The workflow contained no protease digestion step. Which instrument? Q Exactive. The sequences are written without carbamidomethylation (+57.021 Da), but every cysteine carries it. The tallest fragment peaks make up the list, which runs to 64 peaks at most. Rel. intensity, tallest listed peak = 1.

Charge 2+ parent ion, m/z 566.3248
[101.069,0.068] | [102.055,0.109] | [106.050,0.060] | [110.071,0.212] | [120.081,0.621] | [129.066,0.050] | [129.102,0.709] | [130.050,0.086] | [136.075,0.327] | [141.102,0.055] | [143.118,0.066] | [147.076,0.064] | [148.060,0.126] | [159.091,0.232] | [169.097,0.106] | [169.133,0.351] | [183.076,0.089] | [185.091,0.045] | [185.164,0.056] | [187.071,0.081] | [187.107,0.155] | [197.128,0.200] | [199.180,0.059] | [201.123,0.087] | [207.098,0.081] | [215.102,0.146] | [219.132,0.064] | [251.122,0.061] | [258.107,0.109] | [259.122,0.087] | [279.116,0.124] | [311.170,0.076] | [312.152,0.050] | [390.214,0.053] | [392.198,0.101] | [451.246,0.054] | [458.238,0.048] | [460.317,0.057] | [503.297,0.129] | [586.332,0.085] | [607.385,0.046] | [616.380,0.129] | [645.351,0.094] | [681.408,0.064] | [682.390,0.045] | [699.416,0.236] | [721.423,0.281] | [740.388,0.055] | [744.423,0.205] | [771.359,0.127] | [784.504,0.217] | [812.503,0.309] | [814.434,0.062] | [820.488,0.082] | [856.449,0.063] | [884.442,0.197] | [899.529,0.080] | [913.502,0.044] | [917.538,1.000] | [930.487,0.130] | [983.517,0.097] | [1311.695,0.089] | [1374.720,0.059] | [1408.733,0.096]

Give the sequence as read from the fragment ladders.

The precursor, m/z 566.3248 with charge state 2+, has neutral mass 1130.635 Da.

We read the y series from the C-terminus, starting from water plus a proton (19.018):
y1 106.050: +87.032 = S
y2 219.132: +113.082 = L/I
y4 460.317: +241.185 = a gap that fits K + L/I (order open)
y5 607.385: +147.068 = F
y6 721.423: +114.038 = N
y7 820.488: +99.065 = V
y8 917.538: +97.050 = P
Final y -> MH+: 214.10 = a gap that fits D + V (order open)

b series | from N-terminus | start H+ (1.007):
b2 215.102: +214.095 = a gap that fits D + V (order open)
b3 312.152: +97.050 = P
b 913.502: +601.350 = a gap of unknown composition
Last b ion to MH+ minus water: 200.13 = a gap that fits L/I + S, or T + V (order open)

These steps get as far as {214.095}PVNF{241.185}LS, leaving the gaps open. Each L may be isoleucine.

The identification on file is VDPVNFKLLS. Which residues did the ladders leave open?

214.095 Da is VD, whose residues add up to 214.095.
241.185 Da is KL, whose residues add up to 241.179.
Whole peptide: calculated 1130.634 Da, measured 1130.635.

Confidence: very strong, 99%
Peak assignments:
mz,ion
106.050,y1
120.081,F immonium
187.107,a2
201.123,y2-H2O
215.102,b2
219.132,y2
311.170,int. PVN
312.152,b3
390.214,int. NFK
392.198,b7-NH3 2+
458.238,int. PVNF
460.317,y4
503.297,int. NFKL
586.332,int. PVNFK
607.385,y5
699.416,int. PVNFKL
721.423,y6
820.488,y7
899.529,y8-H2O
913.502,b8
917.538,y8